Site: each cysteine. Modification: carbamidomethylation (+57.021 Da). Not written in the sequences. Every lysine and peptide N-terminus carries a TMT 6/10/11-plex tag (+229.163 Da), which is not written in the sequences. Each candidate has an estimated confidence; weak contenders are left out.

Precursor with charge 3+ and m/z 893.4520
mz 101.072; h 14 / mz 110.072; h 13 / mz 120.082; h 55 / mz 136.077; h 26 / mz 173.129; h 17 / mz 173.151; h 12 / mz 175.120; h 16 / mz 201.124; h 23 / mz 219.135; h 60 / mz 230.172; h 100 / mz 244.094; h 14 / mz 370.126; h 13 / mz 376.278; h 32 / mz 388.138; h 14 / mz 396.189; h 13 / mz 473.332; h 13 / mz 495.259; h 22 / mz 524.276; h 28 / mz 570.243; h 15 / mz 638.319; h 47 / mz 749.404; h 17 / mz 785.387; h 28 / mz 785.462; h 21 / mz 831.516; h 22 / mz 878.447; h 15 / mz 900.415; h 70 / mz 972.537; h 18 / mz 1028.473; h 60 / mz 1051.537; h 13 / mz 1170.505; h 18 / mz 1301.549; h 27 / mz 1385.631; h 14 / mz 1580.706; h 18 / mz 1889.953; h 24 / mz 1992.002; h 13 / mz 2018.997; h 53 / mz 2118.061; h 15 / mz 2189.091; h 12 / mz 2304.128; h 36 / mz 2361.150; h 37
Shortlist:
- YMNFDQIEDFKEVADGVTV (99%)
PTMs: only the fixed ones
Explained intensity: 68%
Bonds covered: 13 of 18
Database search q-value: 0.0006
From protein: Aconitate hydratase B (acnB, Q0K3Q9)
Position in protein: 845-863
Taxon: Cupriavidus necator
Measured neutral mass: 2677.334 Da
Residues whose order the peaks leave open: Y1-M2, I7-D9, F10-K11, T18-V19
What each peak is: {"cleaved tag": 230.17, "b5": 900.42, "b6": 1028.47, "y2": 219.14, "imm(F)": 120.08, "b12": 2019.00, "b3": 638.32, "b16": 2361.15, "b15": 2304.13, "b2": 524.28, "b4": 785.39, "imm(Y)": 136.08, "b11": 1889.95, "y2-H2O": 201.12, "internal EDFK": 749.40, "b13": 2118.06, "imm(Q)": 101.07, "b9": 1385.63, "internal DQ": 244.09, "b14": 2189.09}

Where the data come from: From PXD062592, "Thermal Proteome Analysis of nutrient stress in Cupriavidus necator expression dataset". Sample organism: Cupriavidus necator H16. Recorded for this sample: strain: H16; material: cells. Proteolytic enzyme: trypsin. Measurements were performed with Q Exactive as the instrument. Fragment peaks have been charge-reduced to 1+ wherever their charge could be determined.